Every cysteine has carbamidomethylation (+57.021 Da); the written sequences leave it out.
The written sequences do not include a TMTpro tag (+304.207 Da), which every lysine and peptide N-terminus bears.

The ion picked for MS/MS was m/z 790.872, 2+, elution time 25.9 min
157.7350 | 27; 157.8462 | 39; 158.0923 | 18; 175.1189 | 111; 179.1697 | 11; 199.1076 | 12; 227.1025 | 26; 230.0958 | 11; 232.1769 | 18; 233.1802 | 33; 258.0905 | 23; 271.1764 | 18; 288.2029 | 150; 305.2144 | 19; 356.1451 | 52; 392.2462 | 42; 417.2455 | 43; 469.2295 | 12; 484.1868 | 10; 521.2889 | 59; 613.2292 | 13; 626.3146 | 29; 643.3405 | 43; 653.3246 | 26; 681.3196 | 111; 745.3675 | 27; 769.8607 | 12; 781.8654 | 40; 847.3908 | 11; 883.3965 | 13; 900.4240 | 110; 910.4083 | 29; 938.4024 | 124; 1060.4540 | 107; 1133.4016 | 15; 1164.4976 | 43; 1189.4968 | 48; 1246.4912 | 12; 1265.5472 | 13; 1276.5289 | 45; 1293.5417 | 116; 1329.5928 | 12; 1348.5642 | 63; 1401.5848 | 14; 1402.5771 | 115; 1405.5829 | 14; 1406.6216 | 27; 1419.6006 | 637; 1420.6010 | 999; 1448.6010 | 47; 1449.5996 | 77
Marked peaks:
175.12: y1 +R
288.20: y2 +I
417.25: y3 +E
643.34: y5 +PE
900.42: y7 +PC
1060.45: y8 +C
1189.50: y9 +E
392.25: b1 +S
521.29: b2 +E
681.32: b3 +C
938.40: b5 +PC
1164.50: b7 +PE
1293.54: b8 +E
1406.62: b9 +I
158.09: y1-NH3
271.18: y2-NH3
626.31: y5-NH3
883.40: y7-NH3
653.32: a3
910.41: a5
1265.55: a8
781.87: precursor-H2O++
356.15: int(PEE)
469.23: int(PEEI)
484.19: int(PCPE)
613.23: int(PCPEE)
305.21: whole tag
Proposed peptides:
1. SECPCPEEIR | 0.99
Theoretical neutral mass: 1579.7295 Da | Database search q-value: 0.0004 | From protein: Ryanodine receptor 2 (Ryr2, E9Q401) | Neutral mass: 1579.729 Da | Residues the ladder does not order: P4-C5, P6-E7

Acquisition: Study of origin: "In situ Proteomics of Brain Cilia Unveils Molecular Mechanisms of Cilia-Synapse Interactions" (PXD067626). Organism(s): Mus musculus. Experimental condition: extract: streptavidin-enriched biotinylated proteins; fraction: fraction 1. Enzymatic digestion was performed using trypsin. Fragmentation method: HCD.